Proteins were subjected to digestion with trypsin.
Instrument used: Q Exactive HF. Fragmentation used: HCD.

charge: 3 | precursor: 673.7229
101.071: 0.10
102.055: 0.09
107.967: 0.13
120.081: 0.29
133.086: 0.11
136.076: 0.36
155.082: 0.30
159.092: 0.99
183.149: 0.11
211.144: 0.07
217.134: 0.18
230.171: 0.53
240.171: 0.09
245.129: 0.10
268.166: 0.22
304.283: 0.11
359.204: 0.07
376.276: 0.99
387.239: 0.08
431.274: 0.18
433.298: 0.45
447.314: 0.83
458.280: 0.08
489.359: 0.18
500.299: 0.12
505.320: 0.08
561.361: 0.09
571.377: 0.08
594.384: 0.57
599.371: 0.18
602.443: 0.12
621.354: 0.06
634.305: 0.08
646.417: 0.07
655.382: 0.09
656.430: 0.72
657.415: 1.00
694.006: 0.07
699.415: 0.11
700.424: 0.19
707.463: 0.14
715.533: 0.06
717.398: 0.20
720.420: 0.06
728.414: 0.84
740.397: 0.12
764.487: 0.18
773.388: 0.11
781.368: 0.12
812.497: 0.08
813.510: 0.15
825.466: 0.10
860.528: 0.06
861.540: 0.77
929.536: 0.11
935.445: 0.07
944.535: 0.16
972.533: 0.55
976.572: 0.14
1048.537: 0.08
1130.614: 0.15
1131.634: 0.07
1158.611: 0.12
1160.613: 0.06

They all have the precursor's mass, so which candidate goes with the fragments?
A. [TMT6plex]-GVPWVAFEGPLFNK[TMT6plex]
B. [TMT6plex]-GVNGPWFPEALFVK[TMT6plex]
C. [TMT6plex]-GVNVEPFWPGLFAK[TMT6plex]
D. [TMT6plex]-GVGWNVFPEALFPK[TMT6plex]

The peptide is [TMT6plex]-GVNVEPFWPGLFAK[TMT6plex] (C).

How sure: near certain
Assigned peaks:
376.276 → y1
447.314 → y2
594.384 → y3
707.463 → y4
764.487 → y5
861.540 → y6
431.274 → y6²⁺
500.299 → b3
599.371 → b4
728.414 → b5
825.466 → b6
972.533 → b7
1158.611 → b8
571.377 → a4
700.424 → a5
944.535 → a7
1130.614 → a8
155.082 → internal PG
217.134 → internal PF-CO
245.129 → internal PF
268.166 → internal PGL
102.055 → imm. E
120.081 → imm. F
159.092 → imm. W
230.171 → tag ion